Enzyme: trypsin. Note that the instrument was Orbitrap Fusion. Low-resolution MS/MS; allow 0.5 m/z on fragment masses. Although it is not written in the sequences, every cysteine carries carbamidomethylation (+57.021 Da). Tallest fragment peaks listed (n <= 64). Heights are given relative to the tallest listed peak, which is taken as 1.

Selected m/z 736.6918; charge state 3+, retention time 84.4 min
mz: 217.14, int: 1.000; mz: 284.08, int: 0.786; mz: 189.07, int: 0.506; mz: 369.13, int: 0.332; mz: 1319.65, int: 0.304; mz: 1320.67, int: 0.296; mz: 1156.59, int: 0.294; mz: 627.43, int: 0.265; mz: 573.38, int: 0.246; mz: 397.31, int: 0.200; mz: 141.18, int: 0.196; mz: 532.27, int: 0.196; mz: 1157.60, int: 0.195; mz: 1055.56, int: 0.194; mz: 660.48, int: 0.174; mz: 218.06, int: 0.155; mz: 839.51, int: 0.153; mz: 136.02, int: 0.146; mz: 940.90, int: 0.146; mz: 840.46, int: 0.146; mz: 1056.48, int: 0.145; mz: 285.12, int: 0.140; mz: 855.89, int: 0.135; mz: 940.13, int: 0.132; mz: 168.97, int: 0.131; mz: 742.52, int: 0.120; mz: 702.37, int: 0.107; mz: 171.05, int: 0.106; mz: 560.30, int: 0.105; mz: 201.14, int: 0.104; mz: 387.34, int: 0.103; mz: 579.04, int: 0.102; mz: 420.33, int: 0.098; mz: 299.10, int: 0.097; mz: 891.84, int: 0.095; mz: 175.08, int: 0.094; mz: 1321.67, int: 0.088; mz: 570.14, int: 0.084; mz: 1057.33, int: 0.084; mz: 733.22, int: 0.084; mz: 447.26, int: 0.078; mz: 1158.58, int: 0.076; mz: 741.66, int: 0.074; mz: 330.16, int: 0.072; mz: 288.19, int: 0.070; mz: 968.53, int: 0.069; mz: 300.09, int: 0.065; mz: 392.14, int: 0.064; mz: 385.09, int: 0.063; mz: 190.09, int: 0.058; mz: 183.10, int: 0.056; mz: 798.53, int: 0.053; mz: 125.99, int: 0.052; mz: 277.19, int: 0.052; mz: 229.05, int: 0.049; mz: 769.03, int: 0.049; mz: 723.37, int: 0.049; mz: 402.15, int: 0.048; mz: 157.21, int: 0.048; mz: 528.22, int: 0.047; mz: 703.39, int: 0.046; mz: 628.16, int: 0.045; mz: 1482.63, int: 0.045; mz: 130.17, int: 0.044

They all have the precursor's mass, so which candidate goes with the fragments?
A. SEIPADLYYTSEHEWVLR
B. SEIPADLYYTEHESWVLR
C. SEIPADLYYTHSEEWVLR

Option: A; peptide: SEIPADLYYTSEHEWVLR. b and y ions that find a matching peak: 22 for A, 18 for B and 19 for C.

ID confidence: almost certain
Fragment matches: 175.08 y1, 288.19 y2, 387.34 y3, 573.38 y4, 702.37 y5, 839.51 y6, 420.33 y6(2+), 968.53 y7, 1055.56 y8, 528.22 y8(2+), 1156.59 y9, 579.04 y9(2+), 1319.65 y10, 660.48 y10(2+), 1482.63 y11, 798.53 y12(2+), 855.89 y13(2+), 891.84 y14(2+), 940.13 y15(2+), 217.14 b2, 330.16 b3, 157.21 y1-H2O, 189.07 a2, 136.02 Imm-Y, 703.39 y5 M+1, 1056.48 y8 M+1, 1157.60 y9 M+1, 1320.67 y10 M+1